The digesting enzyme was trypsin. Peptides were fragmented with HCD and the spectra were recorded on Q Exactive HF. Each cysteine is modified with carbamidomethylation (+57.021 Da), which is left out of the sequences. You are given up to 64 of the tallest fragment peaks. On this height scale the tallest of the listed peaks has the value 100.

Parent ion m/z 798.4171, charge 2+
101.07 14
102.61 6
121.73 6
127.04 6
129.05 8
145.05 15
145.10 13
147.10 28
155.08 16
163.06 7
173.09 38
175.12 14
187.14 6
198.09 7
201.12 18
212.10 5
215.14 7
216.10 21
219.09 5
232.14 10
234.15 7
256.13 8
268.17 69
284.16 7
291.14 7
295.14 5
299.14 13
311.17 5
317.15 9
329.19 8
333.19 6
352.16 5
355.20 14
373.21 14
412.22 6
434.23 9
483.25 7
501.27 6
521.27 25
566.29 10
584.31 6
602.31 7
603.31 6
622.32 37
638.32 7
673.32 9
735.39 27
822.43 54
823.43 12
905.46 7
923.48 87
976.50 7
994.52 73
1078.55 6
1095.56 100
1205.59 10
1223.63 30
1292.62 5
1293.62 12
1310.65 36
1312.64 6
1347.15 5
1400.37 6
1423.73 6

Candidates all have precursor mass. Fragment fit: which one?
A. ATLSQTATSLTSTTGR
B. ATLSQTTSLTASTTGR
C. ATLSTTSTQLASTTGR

Option A.

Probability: 0.99
Fragment ions:
y11	1095.56
y9	923.48
y10	994.52
b3-H2O	268.17
y8	822.43
b2	173.09
y6	622.32
y13	1310.65
y12	1223.63
y7	735.39
y5	521.27
int. SQ	216.10
int. LS	201.12
b2-H2O	155.08
b4	373.21
y1	175.12
b4-H2O	355.20
Imm-Q	101.07
a2	145.10
int. SQT-H2O	299.14
y13-NH3	1293.62
y2	232.14
y4	434.23
int. SQT	317.15
int. TL	215.14
b5-H2O	483.25
b6	602.31
y9-H2O	905.46
y10-H2O	976.50
int. SQ-H2O	198.09
y14	1423.73
b6-H2O	584.31
y3	333.19
b5	501.27
y12-H2O++	603.31
int. TL-CO	187.14
y11-NH3	1078.55